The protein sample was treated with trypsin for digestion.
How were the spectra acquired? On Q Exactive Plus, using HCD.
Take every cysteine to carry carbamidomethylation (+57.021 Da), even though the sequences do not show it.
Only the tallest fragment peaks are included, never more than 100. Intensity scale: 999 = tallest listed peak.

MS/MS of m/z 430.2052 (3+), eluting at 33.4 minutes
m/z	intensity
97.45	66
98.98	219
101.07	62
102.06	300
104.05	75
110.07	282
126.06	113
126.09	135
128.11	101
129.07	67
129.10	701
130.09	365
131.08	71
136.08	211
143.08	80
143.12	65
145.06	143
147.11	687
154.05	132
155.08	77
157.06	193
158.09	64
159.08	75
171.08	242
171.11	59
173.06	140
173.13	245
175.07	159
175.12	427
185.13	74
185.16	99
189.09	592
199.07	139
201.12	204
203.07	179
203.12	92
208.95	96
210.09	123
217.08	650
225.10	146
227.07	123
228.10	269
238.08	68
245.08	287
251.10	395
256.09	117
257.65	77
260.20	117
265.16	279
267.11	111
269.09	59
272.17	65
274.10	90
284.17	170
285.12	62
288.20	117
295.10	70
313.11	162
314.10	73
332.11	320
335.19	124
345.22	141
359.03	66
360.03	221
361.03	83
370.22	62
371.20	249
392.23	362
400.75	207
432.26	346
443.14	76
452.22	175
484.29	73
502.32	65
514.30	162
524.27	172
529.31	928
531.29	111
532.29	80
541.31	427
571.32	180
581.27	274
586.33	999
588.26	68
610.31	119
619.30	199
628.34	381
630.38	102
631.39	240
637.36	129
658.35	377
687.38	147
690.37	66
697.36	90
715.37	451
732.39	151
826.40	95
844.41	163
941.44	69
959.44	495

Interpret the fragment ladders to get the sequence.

Neutral mass 1287.594 Da (precursor m/z 430.2052, 3+).

Series: y; read from: C-terminus; start: water plus a proton (19.018):
y1 147.11: +128.09 = K
y2 284.17: +137.06 = H
y3 371.20: +87.03 = S
y4 484.29: +113.09 = L/I
y5 541.31: +57.02 = G
y6 628.34: +87.03 = S
y7 715.37: +87.03 = S
y8 844.41: +129.04 = E
y9 959.44: +115.03 = D
MH+ minus the last y ion: 329.16 = unidentified residues

From these steps alone: [gap 329.16]DESSGLSHK. Leu and Ile weigh the same, so both are written L.

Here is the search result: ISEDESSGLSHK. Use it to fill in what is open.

329.16 = ISE (calculated 329.159)
Its calculated mass is 1287.594 Da, and the precursor gives 1287.594.

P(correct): 0.99
Fragment annotation: 147.11 y1; 284.17 y2; 371.20 y3; 484.29 y4; 541.31 y5; 628.34 y6; 715.37 y7; 844.41 y8; 959.44 y9; 588.26 y11(2+); 201.12 b2; 129.10 y1-H2O; 130.09 y1-NH3; 697.36 y7-H2O; 826.40 y8-H2O; 941.44 y9-H2O; 173.13 a2; 314.10 internal SED-H2O; 332.11 internal SED; 102.06 immonium E; 110.07 immonium H